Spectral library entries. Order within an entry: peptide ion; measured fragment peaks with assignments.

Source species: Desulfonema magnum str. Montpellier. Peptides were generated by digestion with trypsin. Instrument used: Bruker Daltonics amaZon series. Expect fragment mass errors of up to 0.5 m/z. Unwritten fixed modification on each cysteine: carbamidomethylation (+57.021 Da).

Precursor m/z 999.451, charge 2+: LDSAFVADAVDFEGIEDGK
Peak: 369.8 / 6
Peak: 381.8 / 3
Peak: 430.4 / 4 y4-H2O
Peak: 448.2 / 10 y4
Peak: 472.2 / 3
Peak: 512.6 / 5
Peak: 527.3 / 10
Peak: 561.2 / 5 y5
Peak: 587.4 / 4
Peak: 618.3 / 14 y6
Peak: 634.2 / 4
Peak: 741.4 / 4
Peak: 747.3 / 10 y7
Peak: 784.8 / 3
Peak: 801.6 / 3 b8-H2O
Peak: 838.6 / 6
Peak: 845.6 / 3
Peak: 876.5 / 4
Peak: 884.5 / 3
Peak: 886.7 / 4
Peak: 889.6 / 12
Peak: 894.5 / 14 y8
Peak: 897.8 / 3
Peak: 911.8 / 3
Peak: 933.1 / 6
Peak: 953.6 / 3
Peak: 972.6 / 4
Peak: 980.4 / 5
Peak: 990.5 / 42 precursor-H2O++
Peak: 991.2 / 7
Peak: 994.6 / 3
Peak: 1009.5 / 31 y9
Peak: 1025.8 / 3
Peak: 1038.2 / 5
Peak: 1040.8 / 4
Peak: 1051.6 / 3
Peak: 1082.7 / 3
Peak: 1090.6 / 3 y10-H2O
Peak: 1093.2 / 4
Peak: 1104.7 / 32 b11
Peak: 1107.4 / 8
Peak: 1108.6 / 100 y10
Peak: 1133.6 / 3
Peak: 1143.8 / 3
Peak: 1152.6 / 9
Peak: 1179.8 / 9 y11
Peak: 1251.9 / 3
Peak: 1294.7 / 11 y12
Peak: 1365.9 / 5
Peak: 1366.7 / 3
Peak: 1380.7 / 7 b13
Peak: 1420.4 / 3
Peak: 1424.2 / 3
Peak: 1464.8 / 4 y14
Peak: 1550.6 / 4 b15
Peak: 1776.8 / 3 b17-H2O
Peak: 1881.0 / 3
Peak: 1978.1 / 11
Peak: 2025.8 / 3
Peak: 2065.4 / 4
Peak: 2272.1 / 3
Peak: 2467.8 / 3
Assignment confidence: near certain

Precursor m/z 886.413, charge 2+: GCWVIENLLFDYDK
Peak: 358.0 / 10
Peak: 402.2 / 11
Peak: 425.3 / 29 y3
Peak: 460.2 / 10
Peak: 495.3 / 12
Peak: 502.4 / 14
Peak: 540.2 / 64 y4
Peak: 607.8 / 16
Peak: 616.2 / 21 b5
Peak: 687.4 / 88 y5
Peak: 714.4 / 13
Peak: 723.5 / 12
Peak: 745.4 / 26 b6
Peak: 754.2 / 14
Peak: 755.6 / 14
Peak: 785.5 / 15
Peak: 800.4 / 44 y6
Peak: 810.0 / 11
Peak: 816.4 / 14
Peak: 822.8 / 13
Peak: 832.5 / 10
Peak: 838.3 / 24
Peak: 845.0 / 13
Peak: 855.4 / 12
Peak: 859.6 / 15
Peak: 867.9 / 60
Peak: 877.4 / 100 precursor-H2O++
Peak: 877.9 / 54
Peak: 879.7 / 48
Peak: 882.0 / 19
Peak: 905.8 / 12
Peak: 908.4 / 16
Peak: 913.6 / 20 y7
Peak: 917.5 / 27
Peak: 921.9 / 14
Peak: 923.6 / 18
Peak: 933.3 / 25
Peak: 939.3 / 24
Peak: 942.4 / 32
Peak: 944.5 / 36 a8
Peak: 950.4 / 12
Peak: 953.0 / 18
Peak: 955.6 / 20
Peak: 957.4 / 25
Peak: 964.3 / 16
Peak: 966.4 / 12
Peak: 970.2 / 13
Peak: 971.7 / 51
Peak: 974.2 / 19
Peak: 977.9 / 13
Peak: 979.6 / 16
Peak: 982.7 / 38
Peak: 988.6 / 44
Peak: 992.5 / 16
Peak: 996.4 / 10
Peak: 999.5 / 32
Peak: 1008.7 / 14
Peak: 1011.5 / 14
Peak: 1027.4 / 27 y8
Peak: 1028.7 / 22
Peak: 1052.2 / 13
Peak: 1068.8 / 16
Peak: 1069.8 / 12
Peak: 1072.6 / 14
Peak: 1085.6 / 35 b9
Peak: 1086.6 / 23 b9 M+1
Peak: 1116.6 / 12
Peak: 1151.6 / 13
Peak: 1156.7 / 14 y9
Peak: 1157.7 / 13 y9 M+1
Peak: 1214.8 / 19
Peak: 1234.0 / 22
Peak: 1269.8 / 11
Peak: 1273.4 / 17
Peak: 1314.8 / 11
Peak: 1420.6 / 12
Peak: 1485.8 / 11
Peak: 1496.0 / 12
Peak: 1510.6 / 11 b12
Peak: 1513.7 / 18
Peak: 1626.9 / 21
Peak: 2023.7 / 13
Peak: 2058.9 / 13
Peak: 2084.3 / 18
Peak: 2200.6 / 13
Peak: 2464.5 / 21
Peak: 2854.5 / 13
Assignment confidence: near certain

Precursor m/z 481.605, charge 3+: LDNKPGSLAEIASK
Peak: 182.9 / 3
Peak: 209.4 / 2
Peak: 228.9 / 8
Peak: 305.1 / 3 y3
Peak: 309.7 / 4 y6++
Peak: 366.1 / 3
Peak: 395.8 / 5
Peak: 397.2 / 2
Peak: 399.2 / 9
Peak: 404.4 / 5
Peak: 413.6 / 33 b8++
Peak: 418.3 / 7 y4
Peak: 420.1 / 2
Peak: 431.2 / 10
Peak: 436.6 / 3
Peak: 444.2 / 2
Peak: 449.3 / 3
Peak: 451.2 / 2
Peak: 459.3 / 3
Peak: 459.8 / 3
Peak: 467.0 / 4
Peak: 469.7 / 14
Peak: 475.7 / 40 precursor-H2O+++
Peak: 525.4 / 2
Peak: 540.2 / 3
Peak: 547.4 / 9 y5
Peak: 554.6 / 2
Peak: 560.8 / 3
Peak: 571.4 / 4
Peak: 572.2 / 2
Peak: 598.9 / 2 y12-H2O++
Peak: 599.3 / 3
Peak: 603.8 / 7
Peak: 605.3 / 4 b12++
Peak: 607.8 / 49 y12++
Peak: 608.3 / 42
Peak: 618.4 / 20 y6
Peak: 630.8 / 2
Peak: 632.2 / 2
Peak: 656.4 / 4
Peak: 689.4 / 2
Peak: 712.4 / 3 b7
Peak: 721.2 / 3
Peak: 731.6 / 3 y7
Peak: 789.0 / 2
Peak: 808.5 / 11 b8-NH3
Peak: 851.2 / 2
Peak: 856.6 / 2
Peak: 868.5 / 3
Peak: 879.5 / 9 b9-NH3
Peak: 882.6 / 4
Peak: 936.1 / 2
Peak: 945.4 / 3
Peak: 947.5 / 100
Peak: 1025.6 / 3 b10
Peak: 1100.7 / 4 y11
Peak: 1205.6 / 4
Peak: 1279.8 / 2
Peak: 1329.7 / 40 y13
Assignment confidence: near certain